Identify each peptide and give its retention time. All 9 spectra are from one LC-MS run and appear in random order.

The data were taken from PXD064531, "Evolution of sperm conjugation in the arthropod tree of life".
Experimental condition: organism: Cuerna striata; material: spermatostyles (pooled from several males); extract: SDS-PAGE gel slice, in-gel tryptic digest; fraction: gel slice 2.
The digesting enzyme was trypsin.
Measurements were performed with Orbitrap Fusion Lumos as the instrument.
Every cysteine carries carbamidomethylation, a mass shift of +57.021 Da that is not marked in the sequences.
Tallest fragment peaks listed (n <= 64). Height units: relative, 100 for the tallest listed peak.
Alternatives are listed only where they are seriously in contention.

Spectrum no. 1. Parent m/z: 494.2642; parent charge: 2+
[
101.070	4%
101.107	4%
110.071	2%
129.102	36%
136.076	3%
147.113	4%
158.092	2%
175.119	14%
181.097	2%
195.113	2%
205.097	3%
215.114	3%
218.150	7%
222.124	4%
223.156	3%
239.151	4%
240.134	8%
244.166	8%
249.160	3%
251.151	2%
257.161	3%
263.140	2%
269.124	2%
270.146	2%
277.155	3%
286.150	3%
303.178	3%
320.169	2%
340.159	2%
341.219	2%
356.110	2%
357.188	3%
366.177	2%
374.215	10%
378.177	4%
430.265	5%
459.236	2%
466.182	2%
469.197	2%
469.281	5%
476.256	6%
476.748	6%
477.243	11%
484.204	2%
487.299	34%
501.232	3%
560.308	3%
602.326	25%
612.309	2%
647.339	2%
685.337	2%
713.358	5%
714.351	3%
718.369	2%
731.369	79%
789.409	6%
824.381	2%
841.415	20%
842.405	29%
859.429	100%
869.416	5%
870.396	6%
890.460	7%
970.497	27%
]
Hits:
1. KQEDLAQR	0.99
Peak assignments: 859.429 is y7 | 731.369 is y6 | 487.299 is y4 | 842.405 is y7-NH3 | 602.326 is y5 | 841.415 is y7-H2O | 175.119 is y1 | 374.215 is y3 | 240.134 is b2-NH3 | 713.358 is y6-H2O | 239.151 is b2-H2O | 101.070 is immonium Q | 101.107 is a1 | 257.161 is b2 | 303.178 is y2 | 357.188 is y3-NH3 | 286.150 is y2-NH3 | 501.232 is b4 | 158.092 is y1-NH3 | 484.204 is b4-NH3
RT (min): 22.0

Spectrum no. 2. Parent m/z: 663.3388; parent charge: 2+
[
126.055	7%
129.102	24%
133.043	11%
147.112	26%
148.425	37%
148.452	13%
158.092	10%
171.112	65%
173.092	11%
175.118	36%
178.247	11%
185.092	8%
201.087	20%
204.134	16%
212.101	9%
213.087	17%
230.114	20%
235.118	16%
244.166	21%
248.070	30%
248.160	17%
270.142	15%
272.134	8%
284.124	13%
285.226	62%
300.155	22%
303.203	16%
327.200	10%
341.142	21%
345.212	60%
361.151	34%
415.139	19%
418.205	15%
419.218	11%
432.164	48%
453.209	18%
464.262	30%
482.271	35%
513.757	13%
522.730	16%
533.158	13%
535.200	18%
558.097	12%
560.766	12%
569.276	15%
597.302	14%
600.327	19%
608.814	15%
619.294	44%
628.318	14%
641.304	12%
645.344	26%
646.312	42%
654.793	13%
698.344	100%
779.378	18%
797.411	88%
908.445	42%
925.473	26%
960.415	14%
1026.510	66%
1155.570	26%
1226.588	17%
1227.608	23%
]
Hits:
1. VAETQVTDHPTK	0.99
Peak assignments: 698.344 is y6 | 797.411 is y7 | 1026.510 is y9 | 171.112 is b2 | 345.212 is y3 | 908.445 is y8-NH3 | 482.271 is y4 | 464.262 is y4-H2O | 1155.570 is y10 | 147.112 is y1 | 925.473 is y8 | 129.102 is y1-H2O | 300.155 is b3 | 201.087 is internal AE | 230.114 is internal TQ | 453.209 is internal VTDH | 248.160 is y2 | 1226.588 is y11 | 235.118 is internal HP | 569.276 is y10-H2O 2+ | 597.302 is y5 | 513.757 is y9 2+ | 173.092 is internal AE-CO | 327.200 is y3-H2O | 212.101 is internal TQ-H2O
RT (min): 28.1

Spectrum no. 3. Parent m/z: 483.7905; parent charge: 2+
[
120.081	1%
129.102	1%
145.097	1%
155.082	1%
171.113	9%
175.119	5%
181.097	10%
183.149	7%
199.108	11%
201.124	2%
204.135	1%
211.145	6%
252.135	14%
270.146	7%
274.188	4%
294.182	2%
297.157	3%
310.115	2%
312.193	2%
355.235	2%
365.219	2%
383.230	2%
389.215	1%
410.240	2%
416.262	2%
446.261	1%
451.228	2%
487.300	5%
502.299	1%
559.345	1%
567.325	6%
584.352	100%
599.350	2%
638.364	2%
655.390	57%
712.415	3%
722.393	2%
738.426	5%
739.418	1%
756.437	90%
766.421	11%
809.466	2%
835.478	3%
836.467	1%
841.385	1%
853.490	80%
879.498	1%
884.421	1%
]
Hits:
1. IPTAPAQLR	0.99
Peak assignments: 584.352 is y5 | 756.437 is y7 | 853.490 is y8 | 655.390 is y6 | 252.135 is internal PTA-H2O | 199.108 is internal PT | 181.097 is internal PT-H2O | 171.113 is internal PT-CO | 270.146 is internal PTA | 183.149 is a2 | 567.325 is y5-NH3 | 211.145 is b2 | 487.300 is y4 | 175.119 is y1 | 738.426 is y7-H2O | 835.478 is y8-H2O | 297.157 is internal PAQ | 312.193 is b3 | 383.230 is b4 | 638.364 is y6-NH3 | 365.219 is b4-H2O | 355.235 is a4 | 410.240 is internal PAQL | 416.262 is y3 | 294.182 is b3-H2O | 739.418 is y7-NH3 | 836.467 is y8-NH3
Probably co-isolated: GDHLAGEEGRPSGAPLDVR (4+), giving 274.188 is y2 | 310.115 is b3 | 389.215 is y3 | 502.299 is y4 | 599.350 is y5
RT (min): 52.4

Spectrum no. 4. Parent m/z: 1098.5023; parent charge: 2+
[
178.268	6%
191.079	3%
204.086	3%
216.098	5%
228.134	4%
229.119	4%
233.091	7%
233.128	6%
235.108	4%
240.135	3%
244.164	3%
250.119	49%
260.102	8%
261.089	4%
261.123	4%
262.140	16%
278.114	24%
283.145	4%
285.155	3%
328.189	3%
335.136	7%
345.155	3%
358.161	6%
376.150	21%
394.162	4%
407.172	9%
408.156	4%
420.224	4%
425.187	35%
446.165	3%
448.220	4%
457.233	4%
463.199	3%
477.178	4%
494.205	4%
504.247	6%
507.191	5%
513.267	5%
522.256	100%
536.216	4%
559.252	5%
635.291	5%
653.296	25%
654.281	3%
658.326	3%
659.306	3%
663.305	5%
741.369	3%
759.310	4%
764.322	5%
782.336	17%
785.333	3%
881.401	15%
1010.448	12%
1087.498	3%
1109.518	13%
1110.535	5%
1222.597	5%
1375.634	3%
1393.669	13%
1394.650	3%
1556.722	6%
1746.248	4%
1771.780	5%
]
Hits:
1. NYFSQYGNIVEVEMPYDK	0.99
Peak assignments: 522.256 is y4 | 250.119 is a2 | 425.187 is b3 | 653.296 is y5 | 278.114 is b2 | 376.150 is internal PYD | 782.336 is y6 | 262.140 is y2 | 881.401 is y7 | 1109.518 is y9 | 1393.669 is y12 | 1010.448 is y8 | 407.172 is b3-H2O | 260.102 is b2-H2O | 335.136 is internal YGN | 504.247 is y4-H2O | 1556.722 is y13 | 233.128 is internal PY-CO | 358.161 is internal EVE | 1222.597 is y10 | 635.291 is y5-H2O | 216.098 is internal SQ | 507.191 is internal MPYD | 764.322 is y6-H2O | 1771.780 is b15 | 261.123 is internal PY | 235.108 is internal FS | 408.156 is b3-NH3 | 229.119 is internal VE | 261.089 is b2-NH3 | 448.220 is internal YGNI | 494.205 is b4-H2O | 457.233 is internal VEVE | 228.134 is internal NI | 1087.498 is b9 | 328.189 is internal VEV | 285.155 is internal GNI | 1375.634 is y12-H2O | 785.333 is b6-H2O
RT (min): 98.3

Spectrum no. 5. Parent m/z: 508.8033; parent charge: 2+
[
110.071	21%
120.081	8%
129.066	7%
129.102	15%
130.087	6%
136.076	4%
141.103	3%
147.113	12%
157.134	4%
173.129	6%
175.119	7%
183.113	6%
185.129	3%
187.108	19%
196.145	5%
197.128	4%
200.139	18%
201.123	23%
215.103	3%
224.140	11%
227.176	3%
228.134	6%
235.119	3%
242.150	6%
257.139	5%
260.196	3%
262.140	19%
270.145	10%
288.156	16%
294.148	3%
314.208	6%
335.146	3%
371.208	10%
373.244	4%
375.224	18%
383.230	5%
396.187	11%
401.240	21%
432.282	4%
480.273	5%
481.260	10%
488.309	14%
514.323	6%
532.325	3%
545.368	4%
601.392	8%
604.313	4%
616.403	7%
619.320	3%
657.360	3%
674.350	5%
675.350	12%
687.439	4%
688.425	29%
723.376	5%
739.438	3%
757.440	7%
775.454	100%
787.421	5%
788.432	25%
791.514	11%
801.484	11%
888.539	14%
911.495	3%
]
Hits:
1. GAISSLLIDK	0.99
Peak assignments: 775.454 is y7 | 688.425 is y6 | 401.240 is internal ISSL | 262.140 is y2 | 375.224 is y3 | 288.156 is internal ISS | 129.102 is y1-H2O | 488.309 is y4 | 888.539 is y8 | 147.113 is y1 | 224.140 is b3-H2O | 270.145 is internal ISS-H2O | 601.392 is y5 | 129.066 is b2 | 757.440 is y7-H2O | 242.150 is b3 | 130.087 is y1-NH3 | 314.208 is internal SLL
RT (min): 75.1

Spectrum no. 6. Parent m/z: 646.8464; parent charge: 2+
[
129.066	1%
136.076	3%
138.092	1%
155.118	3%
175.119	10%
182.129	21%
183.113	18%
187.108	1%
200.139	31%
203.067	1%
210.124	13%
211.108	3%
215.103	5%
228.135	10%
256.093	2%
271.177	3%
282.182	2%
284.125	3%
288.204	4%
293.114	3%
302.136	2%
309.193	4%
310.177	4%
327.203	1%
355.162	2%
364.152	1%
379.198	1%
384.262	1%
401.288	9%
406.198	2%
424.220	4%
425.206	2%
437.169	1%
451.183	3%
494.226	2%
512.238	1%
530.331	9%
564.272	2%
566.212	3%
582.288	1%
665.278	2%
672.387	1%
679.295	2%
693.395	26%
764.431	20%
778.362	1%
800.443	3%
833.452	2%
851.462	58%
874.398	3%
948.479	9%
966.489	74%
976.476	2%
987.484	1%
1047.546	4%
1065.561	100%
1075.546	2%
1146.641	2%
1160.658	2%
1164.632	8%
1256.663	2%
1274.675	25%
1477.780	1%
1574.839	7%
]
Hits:
1. QVVDSAYEIIR	0.99
Peak assignments: 1065.561 is y9 | 966.489 is y8 | 851.462 is y7 | 200.139 is a2 | 693.395 is y5 | 764.431 is y6 | 210.124 is b2-H2O | 175.119 is y1 | 228.135 is b2 | 530.331 is y4 | 948.479 is y8-H2O | 401.288 is y3 | 1164.632 is y10 | 215.103 is internal VD | 1047.546 is y9-H2O | 424.220 is b4-H2O | 310.177 is b3-NH3 | 288.204 is y2 | 309.193 is b3-H2O | 874.398 is b8-H2O | 271.177 is y2-NH3 | 211.108 is b2-NH3 | 136.076 is immonium Y | 293.114 is internal YE | 284.125 is internal VDS-H2O | 451.183 is internal SAYE | 833.452 is y7-H2O | 425.206 is b4-NH3 | 302.136 is internal VDS | 406.198 is internal YEI | 203.067 is internal DS | 327.203 is b3 | 987.484 is b9-H2O | 187.108 is internal VD-CO | 384.262 is y3-NH3 | 512.238 is b5-NH3 | 364.152 is internal AYE | 437.169 is internal DSAY | 582.288 is b6-H2O
RT (min): 72.3

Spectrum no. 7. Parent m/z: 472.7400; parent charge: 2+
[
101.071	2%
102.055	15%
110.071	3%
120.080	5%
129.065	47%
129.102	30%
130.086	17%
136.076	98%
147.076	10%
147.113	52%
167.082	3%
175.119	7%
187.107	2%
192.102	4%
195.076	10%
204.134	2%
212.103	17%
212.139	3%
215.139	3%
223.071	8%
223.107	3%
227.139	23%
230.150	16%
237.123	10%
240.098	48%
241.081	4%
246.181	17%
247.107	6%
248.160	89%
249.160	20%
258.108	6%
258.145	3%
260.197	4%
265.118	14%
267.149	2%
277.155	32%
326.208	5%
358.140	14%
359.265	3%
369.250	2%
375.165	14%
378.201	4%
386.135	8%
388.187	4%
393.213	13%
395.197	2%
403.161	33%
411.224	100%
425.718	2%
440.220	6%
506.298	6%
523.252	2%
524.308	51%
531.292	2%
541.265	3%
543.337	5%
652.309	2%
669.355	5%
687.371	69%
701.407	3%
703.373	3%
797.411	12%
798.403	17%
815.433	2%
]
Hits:
1. EQYLYTK	0.99
Peak assignments: 411.224 is y3 | 136.076 is immonium Y | 248.160 is y2 | 687.371 is y5 | 147.113 is y1 | 524.308 is y4 | 240.098 is b2-H2O | 403.161 is b3-H2O | 277.155 is internal YL | 129.102 is y1-H2O | 249.160 is internal YL-CO | 798.403 is y6-NH3 | 130.086 is y1-NH3 | 230.150 is y2-H2O | 102.055 is a1 | 265.118 is internal YT | 393.213 is y3-H2O | 797.411 is y6-H2O | 237.123 is internal YT-CO | 258.108 is b2 | 506.298 is y4-H2O | 247.107 is internal YT-H2O | 440.220 is internal YLY | 669.355 is y5-H2O | 241.081 is b2-NH3 | 378.201 is internal LYT | 541.265 is internal YLYT | 815.433 is y6 | 101.071 is immonium Q
RT (min): 43.3

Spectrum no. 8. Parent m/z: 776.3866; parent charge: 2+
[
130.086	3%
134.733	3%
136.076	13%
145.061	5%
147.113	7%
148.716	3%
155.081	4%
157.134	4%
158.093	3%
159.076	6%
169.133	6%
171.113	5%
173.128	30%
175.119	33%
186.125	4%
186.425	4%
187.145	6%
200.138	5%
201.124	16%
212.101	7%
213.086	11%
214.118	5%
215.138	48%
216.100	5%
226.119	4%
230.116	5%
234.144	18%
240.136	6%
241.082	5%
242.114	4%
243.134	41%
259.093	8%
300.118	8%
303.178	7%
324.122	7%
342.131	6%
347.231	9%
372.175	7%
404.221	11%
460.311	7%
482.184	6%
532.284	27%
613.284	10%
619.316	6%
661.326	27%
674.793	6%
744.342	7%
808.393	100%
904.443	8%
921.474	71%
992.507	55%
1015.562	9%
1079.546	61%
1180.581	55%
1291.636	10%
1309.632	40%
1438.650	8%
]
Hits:
1. LEETSALFEQTQR	0.99
Peak assignments: 808.393 is y6 | 921.474 is y7 | 1079.546 is y9 | 1180.581 is y10 | 992.507 is y8 | 215.138 is a2 | 243.134 is b2 | 1309.632 is y11 | 175.119 is y1 | 661.326 is y5 | 532.284 is y4 | 404.221 is y3 | 613.284 is b6-H2O | 1291.636 is y11-H2O | 259.093 is internal EE | 904.443 is y7-NH3 | 372.175 is b3 | 303.178 is y2 | 159.076 is internal SA | 241.082 is internal EE-H2O | 158.093 is y1-NH3
RT (min): 68.0

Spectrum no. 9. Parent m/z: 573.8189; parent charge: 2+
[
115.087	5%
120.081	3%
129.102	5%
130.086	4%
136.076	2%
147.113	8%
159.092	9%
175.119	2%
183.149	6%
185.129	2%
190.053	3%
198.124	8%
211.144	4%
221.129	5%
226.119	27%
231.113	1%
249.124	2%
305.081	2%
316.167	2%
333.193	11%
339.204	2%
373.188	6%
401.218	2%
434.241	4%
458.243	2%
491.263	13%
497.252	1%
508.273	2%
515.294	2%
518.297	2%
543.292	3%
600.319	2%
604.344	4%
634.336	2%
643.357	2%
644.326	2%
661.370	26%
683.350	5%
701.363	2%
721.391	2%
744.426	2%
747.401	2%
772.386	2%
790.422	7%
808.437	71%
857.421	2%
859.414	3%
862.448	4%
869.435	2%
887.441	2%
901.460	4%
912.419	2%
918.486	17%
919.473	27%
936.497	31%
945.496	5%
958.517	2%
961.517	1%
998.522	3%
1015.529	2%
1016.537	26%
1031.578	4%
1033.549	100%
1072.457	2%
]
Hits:
1. IPQFGLGTWK	0.99
Peak assignments: 1033.549 is y9 | 808.437 is y7 | 936.497 is y8 | 226.119 is internal PQ | 919.473 is y8-NH3 | 661.370 is y6 | 918.486 is y8-H2O | 491.263 is y4 | 333.193 is y2 | 159.092 is immonium W | 147.113 is y1 | 198.124 is internal PQ-CO | 790.422 is y7-H2O | 373.188 is internal PQF | 183.149 is a2 | 129.102 is y1-H2O | 604.344 is y5 | 211.144 is b2 | 434.241 is y3 | 130.086 is y1-NH3 | 543.292 is b5 | 120.081 is immonium F | 508.273 is y9-H2O 2+ | 458.243 is internal LGTW | 1015.529 is y9-H2O | 643.357 is y6-H2O | 339.204 is b3 | 600.319 is internal PQFGLG | 316.167 is y2-NH3
RT (min): 85.8